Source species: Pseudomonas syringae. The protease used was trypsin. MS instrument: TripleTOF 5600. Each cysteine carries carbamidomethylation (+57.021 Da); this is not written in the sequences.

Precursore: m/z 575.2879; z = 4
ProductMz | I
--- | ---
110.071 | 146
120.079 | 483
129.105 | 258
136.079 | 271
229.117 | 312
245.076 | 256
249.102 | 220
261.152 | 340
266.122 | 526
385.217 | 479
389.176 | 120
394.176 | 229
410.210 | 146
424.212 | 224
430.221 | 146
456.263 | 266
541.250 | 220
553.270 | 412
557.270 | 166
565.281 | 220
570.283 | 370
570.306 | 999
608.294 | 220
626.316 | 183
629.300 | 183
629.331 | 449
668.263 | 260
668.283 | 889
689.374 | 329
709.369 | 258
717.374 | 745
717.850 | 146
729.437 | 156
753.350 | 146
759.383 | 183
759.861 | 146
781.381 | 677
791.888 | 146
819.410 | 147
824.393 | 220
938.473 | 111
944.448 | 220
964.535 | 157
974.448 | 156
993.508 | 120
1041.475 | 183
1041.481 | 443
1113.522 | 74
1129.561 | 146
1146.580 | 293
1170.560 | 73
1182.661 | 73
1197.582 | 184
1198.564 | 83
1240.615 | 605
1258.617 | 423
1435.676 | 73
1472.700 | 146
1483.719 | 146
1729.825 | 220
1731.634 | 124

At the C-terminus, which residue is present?
K (lysine).

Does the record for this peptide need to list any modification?
No reportable modification.

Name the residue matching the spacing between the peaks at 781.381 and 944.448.
Peak-to-peak difference 163.067; matches tyrosine (Y), residue mass 163.063.

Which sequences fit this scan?
* RLDANFFQHQPYLDEYNK | very likely, 90%

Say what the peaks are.
y(2) 261.15, y(3) 424.21, y(4) 553.27, y(5) 668.28, y(6) 781.38, y(7) 944.45, y(8) 1041.48, y(11)++ 717.85, b(3) 385.22, b(4) 456.26, b(5) 570.31, b(6) 717.37, b(9) 1129.56, b(9)++ 565.28, b(10)++ 629.30, b(12)++ 759.38, b(10)-NH3 1240.62, a(6) 689.37, int. DE 245.08, immonium H 110.07, immonium F 120.08, immonium Y 136.08

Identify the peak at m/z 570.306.
The identity of the m/z 570.306 peak is b(5): the first 5 residues (RLDAN), charge 1+.

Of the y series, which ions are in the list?
y2, y3, y4, y5, y6, y7, y8 and y11.